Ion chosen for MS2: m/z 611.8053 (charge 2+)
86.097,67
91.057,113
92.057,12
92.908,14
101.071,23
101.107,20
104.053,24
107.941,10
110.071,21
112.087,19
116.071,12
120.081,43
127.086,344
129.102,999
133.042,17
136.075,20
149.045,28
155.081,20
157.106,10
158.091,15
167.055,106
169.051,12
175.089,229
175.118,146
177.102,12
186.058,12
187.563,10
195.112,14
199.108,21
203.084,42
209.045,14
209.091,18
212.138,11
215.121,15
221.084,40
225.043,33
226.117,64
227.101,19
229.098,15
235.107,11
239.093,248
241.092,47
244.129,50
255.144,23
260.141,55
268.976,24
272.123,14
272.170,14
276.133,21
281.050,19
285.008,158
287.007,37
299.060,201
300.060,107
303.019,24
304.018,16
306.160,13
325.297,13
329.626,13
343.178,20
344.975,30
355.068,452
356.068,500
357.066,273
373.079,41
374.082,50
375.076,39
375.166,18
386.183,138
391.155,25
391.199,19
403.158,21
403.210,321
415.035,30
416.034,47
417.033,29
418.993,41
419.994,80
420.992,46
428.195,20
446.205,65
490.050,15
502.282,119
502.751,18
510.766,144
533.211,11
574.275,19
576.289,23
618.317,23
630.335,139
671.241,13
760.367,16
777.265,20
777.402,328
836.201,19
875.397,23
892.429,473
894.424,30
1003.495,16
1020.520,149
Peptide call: AMKDFQVPMR
P(correct): 99%
Elemental formula: C53H87N15O14S2
Mass error: -3.1 ppm
Explained intensity: 33%
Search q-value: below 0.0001
From protein: DNA-directed RNA polymerase subunit alpha (rpoA, A0A0K2G9L2)
Protein positions: 4-13
Species: Nitrospira moscoviensis
Neutral mass: 1221.596 Da
Order not fixed by the main ion series: none
Peak labels: y1 = 175.118 | y2 = 306.160 | y3 = 403.210 | y4 = 502.282 | y5 = 630.335 | y6 = 777.402 | y7 = 892.429 | y8 = 1020.520 | y8^2+ = 510.766 | y9^2+ = 576.289 | b2 = 203.084 | b4 = 446.205 | y1-H2O = 157.106 | y1-NH3 = 158.091 | y3-NH3 = 386.183 | y7-NH3 = 875.397 | y8-NH3 = 1003.495 | b4-H2O = 428.195 | a2 = 175.089 | int MKD = 375.166 | Q immonium = 101.071 | K immonium = 101.107 | M immonium = 104.053 | R-NH3 immonium = 112.087 | F immonium = 120.081

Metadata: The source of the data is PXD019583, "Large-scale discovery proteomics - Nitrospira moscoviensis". The specimen is from Nitrospira moscoviensis. Experimental condition: run type: fraction series; strain: M-1; genome: NZ_CP011801.1; material: cells; medium: NOB mineral salts medium with nitrite; setting: membrane bioreactor, steady state; extract: soluble protein fraction, high pH reversed-phase fractionated; fraction: high pH fraction 6. Cleaved with trypsin. The data come from Q Exactive.